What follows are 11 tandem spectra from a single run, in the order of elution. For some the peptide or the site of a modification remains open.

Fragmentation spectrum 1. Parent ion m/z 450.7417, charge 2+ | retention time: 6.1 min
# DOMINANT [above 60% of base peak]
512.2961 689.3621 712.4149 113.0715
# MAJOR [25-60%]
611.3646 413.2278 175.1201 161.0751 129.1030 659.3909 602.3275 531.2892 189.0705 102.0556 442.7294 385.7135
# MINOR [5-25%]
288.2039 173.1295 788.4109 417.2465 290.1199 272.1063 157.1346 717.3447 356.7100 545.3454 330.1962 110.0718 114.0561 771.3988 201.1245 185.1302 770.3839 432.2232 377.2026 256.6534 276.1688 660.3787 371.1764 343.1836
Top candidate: GMTVVHTR (99%)
Mods: none
Mass error: +4.6 ppm
Protein match: Peptide chain release factor 3 (prfC, A0A8S0Y386)
Peaks accounted for:
* 175.1201 = y1+
* 276.1688 = y2+
* 413.2278 = y3+
* 512.2961 = y4+
* 256.6534 = y4++
* 611.3646 = y5+
* 712.4149 = y6+
* 356.7100 = y6++
* 189.0705 = b2+
* 290.1199 = b3+
* 272.1063 = b3-H2O+
* 371.1764 = b4-H2O+
* 161.0751 = a2+
* 173.1295 = TV-CO internal
* 201.1245 = TV internal
* 110.0718 = Imm-H

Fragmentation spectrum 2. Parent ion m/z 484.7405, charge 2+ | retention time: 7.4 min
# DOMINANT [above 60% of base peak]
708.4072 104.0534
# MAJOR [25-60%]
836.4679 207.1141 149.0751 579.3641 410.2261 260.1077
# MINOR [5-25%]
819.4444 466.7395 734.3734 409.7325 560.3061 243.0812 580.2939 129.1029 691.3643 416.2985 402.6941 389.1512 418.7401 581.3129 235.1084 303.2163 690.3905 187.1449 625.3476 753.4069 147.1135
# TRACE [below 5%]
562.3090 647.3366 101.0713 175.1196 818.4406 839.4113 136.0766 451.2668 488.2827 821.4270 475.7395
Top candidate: SFSSPGTTGK (90%)
Mods: none
Mass error: +5.5 ppm
Protein match: DUF5317 domain-containing protein (DEACI_0148, A0A8S0WDT2)
Peaks accounted for:
* 147.1135 = y1+
* 560.3061 = y6+
* 647.3366 = y7+
* 734.3734 = y8+
* 235.1084 = b2+
* 129.1029 = y1-H2O+
* 207.1141 = a2+
* 475.7395 = p-H2O++

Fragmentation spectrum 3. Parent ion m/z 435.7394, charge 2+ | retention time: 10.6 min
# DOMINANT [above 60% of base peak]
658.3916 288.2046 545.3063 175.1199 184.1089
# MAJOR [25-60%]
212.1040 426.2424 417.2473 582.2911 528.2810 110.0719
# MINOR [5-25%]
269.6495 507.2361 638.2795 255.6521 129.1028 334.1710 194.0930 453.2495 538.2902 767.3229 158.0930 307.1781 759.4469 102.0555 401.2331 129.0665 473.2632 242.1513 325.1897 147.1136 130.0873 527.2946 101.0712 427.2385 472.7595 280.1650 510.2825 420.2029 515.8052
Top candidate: [Gln->pyro-Glu]-QTLQEIR (99%)
Mods: cyclisation to pyroglutamate on the N-terminus
Mass error: +4.1 ppm
Protein match: Coat F domain (DEACI_2870, A0A8S0XYI2)
Peaks accounted for:
* 175.1199 = y1+
* 288.2046 = y2+
* 417.2473 = y3+
* 545.3063 = y4+
* 658.3916 = y5+
* 759.4469 = y6+
* 158.0930 = y1-NH3+
* 527.2946 = y4-H2O+
* 528.2810 = y4-NH3+
* 242.1513 = LQ internal
* 101.0712 = Imm-Q
* 102.0555 = Imm-E
Probably co-isolated: RFPHEMSGGMR [z=3] - b3+ 401.2331, y4+ 420.2029, y5+ 507.2361, b4+ 538.2902, y6+ 638.2795, y7+ 767.3229

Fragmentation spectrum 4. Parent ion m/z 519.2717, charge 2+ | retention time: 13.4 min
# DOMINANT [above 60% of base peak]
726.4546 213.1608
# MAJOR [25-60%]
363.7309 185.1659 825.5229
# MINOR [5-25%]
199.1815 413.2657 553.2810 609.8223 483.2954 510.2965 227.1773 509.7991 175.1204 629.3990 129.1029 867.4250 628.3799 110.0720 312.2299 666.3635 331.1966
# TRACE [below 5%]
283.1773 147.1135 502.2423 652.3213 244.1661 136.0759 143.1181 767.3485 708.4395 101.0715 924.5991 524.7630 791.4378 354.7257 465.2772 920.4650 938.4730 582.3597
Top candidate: VAGYETIER (90%)
Mods: none
Mass error: +9.6 ppm
Protein match: CRISPR-associated protein, Cmr3 (DEACI_0432, A0A8S0Y4A1)
Peaks accounted for:
* 175.1204 = y1+
* 867.4250 = y7+
* 938.4730 = y8+
* 920.4650 = y8-H2O+
* 143.1181 = a2+
* 136.0759 = Imm-Y
Probably co-isolated: LVVPGKLSPK [z=2] - y1+ 147.1135, b2+ 213.1608, y2+ 244.1661, b3+ 312.2299, y3+ 331.1966, y6+ 629.3990, y7+ 726.4546, y8+ 825.5229

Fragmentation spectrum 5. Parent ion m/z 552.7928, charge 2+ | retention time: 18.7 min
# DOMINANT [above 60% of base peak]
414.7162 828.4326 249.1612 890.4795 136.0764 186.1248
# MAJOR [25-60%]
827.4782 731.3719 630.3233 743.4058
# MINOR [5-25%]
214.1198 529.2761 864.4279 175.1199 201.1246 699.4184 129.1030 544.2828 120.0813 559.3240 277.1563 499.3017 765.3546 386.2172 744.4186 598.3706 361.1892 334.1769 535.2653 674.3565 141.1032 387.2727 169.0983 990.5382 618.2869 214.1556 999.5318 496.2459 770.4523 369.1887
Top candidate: IYPGDGDLVR (99%)
Mods: none
Mass error: +9.0 ppm
Protein match: Alpha-1,4 glucan phosphorylase (DEACI_0807, A0A8S0WQQ2)
Peaks accounted for:
* 175.1199 = y1+
* 387.2727 = y3+
* 559.3240 = y5+
* 674.3565 = y6+
* 731.3719 = y7+
* 828.4326 = y8+
* 414.7162 = y8++
* 496.2459 = y9++
* 277.1563 = b2+
* 249.1612 = a2+
* 544.2828 = p-NH3++
* 136.0764 = Imm-Y
Probably co-isolated: LYGATVIPNR [z=2] - b3+ 334.1769, y3+ 386.2172, y4+ 499.3017, y5+ 598.3706, y6+ 699.4184, y7+ 770.4523, y8+ 827.4782, y9+ 990.5382

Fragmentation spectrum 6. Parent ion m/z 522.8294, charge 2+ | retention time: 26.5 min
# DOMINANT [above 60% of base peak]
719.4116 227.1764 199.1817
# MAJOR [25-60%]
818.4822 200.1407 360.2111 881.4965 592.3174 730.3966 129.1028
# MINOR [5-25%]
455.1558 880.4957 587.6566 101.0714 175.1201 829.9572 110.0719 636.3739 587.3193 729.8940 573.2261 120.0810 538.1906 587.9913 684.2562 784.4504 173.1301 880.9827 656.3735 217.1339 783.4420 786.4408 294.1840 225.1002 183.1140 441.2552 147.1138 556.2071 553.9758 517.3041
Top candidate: IIVPVAGFTK (90%)
Mods: none
Mass error: +6.1 ppm
Protein match: Amino acid transporter (DEACI_2874, A0A8S0XZ45)
Peaks accounted for:
* 147.1138 = y1+
* 719.4116 = y7+
* 360.2111 = y7++
* 818.4822 = y8+
* 227.1764 = b2+
* 129.1028 = y1-H2O+
* 199.1817 = a2+
* 120.0810 = Imm-F
Probably co-isolated: HSDDTQPFSALAFK [z=3] - b2+ 225.1002, y2+ 294.1840, b4+ 455.1558, b5+ 556.2071, y6+ 636.3739, y7+ 783.4420, y8+ 880.4957

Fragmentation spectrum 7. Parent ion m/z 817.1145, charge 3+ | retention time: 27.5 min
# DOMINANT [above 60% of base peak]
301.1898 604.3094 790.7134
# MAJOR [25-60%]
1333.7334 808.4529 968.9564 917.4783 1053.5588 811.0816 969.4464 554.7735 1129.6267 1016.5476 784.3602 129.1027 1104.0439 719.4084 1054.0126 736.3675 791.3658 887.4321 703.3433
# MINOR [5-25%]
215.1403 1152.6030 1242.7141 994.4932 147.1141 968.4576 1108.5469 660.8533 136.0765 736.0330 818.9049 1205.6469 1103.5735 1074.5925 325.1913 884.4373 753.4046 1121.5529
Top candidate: SGRPEGEAPLNVLLVEDDRAIAK (90%)
Mods: none
Mass error: +10.0 ppm
Protein match: Stage 0 sporulation protein A homolog (DEACI_0040, A0A8S0W1K0)
Peaks accounted for:
* 147.1141 = y1+
* 917.4783 = y8+
* 1016.5476 = y9+
* 1129.6267 = y10+
* 1242.7141 = y11+
* 784.3602 = b8+
* 994.4932 = b10+
* 1108.5469 = b11+
* 554.7735 = b11++
* 604.3094 = b12++
* 660.8533 = b13++
* 129.1027 = y1-H2O+
* 719.4084 = y13-H2O++
* 325.1913 = PLN internal

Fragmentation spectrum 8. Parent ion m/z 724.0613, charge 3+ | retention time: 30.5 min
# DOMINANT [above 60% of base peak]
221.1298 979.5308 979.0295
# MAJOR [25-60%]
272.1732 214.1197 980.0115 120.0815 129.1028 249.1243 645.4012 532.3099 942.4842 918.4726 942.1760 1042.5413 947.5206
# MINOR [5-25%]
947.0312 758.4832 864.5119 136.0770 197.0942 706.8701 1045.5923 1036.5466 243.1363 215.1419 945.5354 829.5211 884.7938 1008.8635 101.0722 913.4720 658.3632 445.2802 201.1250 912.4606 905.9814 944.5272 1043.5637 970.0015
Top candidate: VNPDRPM[Oxidation]SVLTDAILSGQLK (90%)
Mods: oxidation on M7
Mass error: +7.2 ppm
Protein match: Carbon monoxide dehydrogenase (DEACI_1305, A0A8S0WZ83)
Peaks accounted for:
* 445.2802 = y4+
* 532.3099 = y5+
* 645.4012 = y6+
* 758.4832 = y7+
* 829.5211 = y8+
* 944.5272 = y9+
* 1045.5923 = y10+
* 979.0295 = y18++
* 214.1197 = b2+
* 129.1028 = y1-H2O+
* 947.0312 = y18-CH4SO++
* 197.0942 = b2-NH3+
* 101.0722 = Imm-Q
* 945.5354 = y9+ M+1
* 979.5308 = y18++ M+1

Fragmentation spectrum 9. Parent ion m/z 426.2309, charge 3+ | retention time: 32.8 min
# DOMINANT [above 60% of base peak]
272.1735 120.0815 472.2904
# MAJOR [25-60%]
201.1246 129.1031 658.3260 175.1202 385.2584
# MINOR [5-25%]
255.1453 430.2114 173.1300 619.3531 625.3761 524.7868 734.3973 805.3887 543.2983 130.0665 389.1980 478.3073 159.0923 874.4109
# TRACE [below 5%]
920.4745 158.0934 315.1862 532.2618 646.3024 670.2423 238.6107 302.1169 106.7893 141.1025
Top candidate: DLKWDFSIPR (99%)
Mods: none
Mass error: +7.6 ppm
Protein match: Glutamate decarboxylase (DEACI_2571, A0A8S0X5T0)
Peaks accounted for:
* 175.1202 = y1+
* 272.1735 = y2+
* 385.2584 = y3+
* 472.2904 = y4+
* 619.3531 = y5+
* 734.3973 = y6+
* 920.4745 = y7+
* 524.7868 = y8++
* 543.2983 = b4+
* 658.3260 = b5+
* 805.3887 = b6+
* 158.0934 = y1-NH3+
* 255.1453 = y2-NH3+
* 874.4109 = b7-H2O+
* 201.1246 = a2+
* 302.1169 = WD internal
* 315.1862 = KW internal
* 430.2114 = KWD internal
* 120.0815 = Imm-F
* 159.0923 = Imm-W

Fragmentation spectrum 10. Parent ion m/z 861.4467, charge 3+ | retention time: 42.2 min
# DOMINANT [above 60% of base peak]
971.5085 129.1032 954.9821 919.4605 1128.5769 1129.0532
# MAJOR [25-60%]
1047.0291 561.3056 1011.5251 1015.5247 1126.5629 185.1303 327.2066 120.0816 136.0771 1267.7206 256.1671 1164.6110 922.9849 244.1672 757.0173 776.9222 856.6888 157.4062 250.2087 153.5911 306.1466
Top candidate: IAAAYAIAGLVSDAELERDYVM[Oxidation]PK (90%)
Mods: oxidation on M22
Mass error: +3.3 ppm
Protein match: Malate dehydrogenase (Oxaloacetate-decarboxylating) (DEACI_2825, A0A8S0XCG2)
Peaks accounted for:
* 244.1672 = y2+
* 919.4605 = y16++
* 954.9821 = y17++
* 1011.5251 = y18++
* 1128.5769 = y20++
* 185.1303 = b2+
* 256.1671 = b3+
* 327.2066 = b4+
* 561.3056 = b6+
* 1047.0291 = b20++
* 129.1032 = y1-H2O+
* 922.9849 = y17-CH4SO++
* 306.1466 = AAY internal
* 136.0771 = Imm-Y

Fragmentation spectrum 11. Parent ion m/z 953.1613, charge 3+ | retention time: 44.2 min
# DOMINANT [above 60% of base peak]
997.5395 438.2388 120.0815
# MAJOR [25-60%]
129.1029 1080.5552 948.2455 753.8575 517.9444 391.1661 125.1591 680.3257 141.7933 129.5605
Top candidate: FQDALKQQGMTEQELLDFLALYQK (60%)
Peaks accounted for:
* 438.2388 = y3+
* 997.5395 = y8+
* 391.1661 = b3+
* 129.1029 = y1-H2O+
* 680.3257 = b12-H2O++
* 120.0815 = Imm-F

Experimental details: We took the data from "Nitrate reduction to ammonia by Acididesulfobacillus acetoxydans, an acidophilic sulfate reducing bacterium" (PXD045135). The origin of the sample is Acididesulfobacillus acetoxydans. Recorded for this sample: strain: DSM 29876; material: cells; medium: anoxic basal medium with glycerol and yeast extract; time: mid-exponential phase; treatment: nitrate as electron acceptor (20 mM nitrate). Cleaved with trypsin. Tandem mass spectra were obtained on Orbitrap Exploris 480 by means of HCD fragmentation.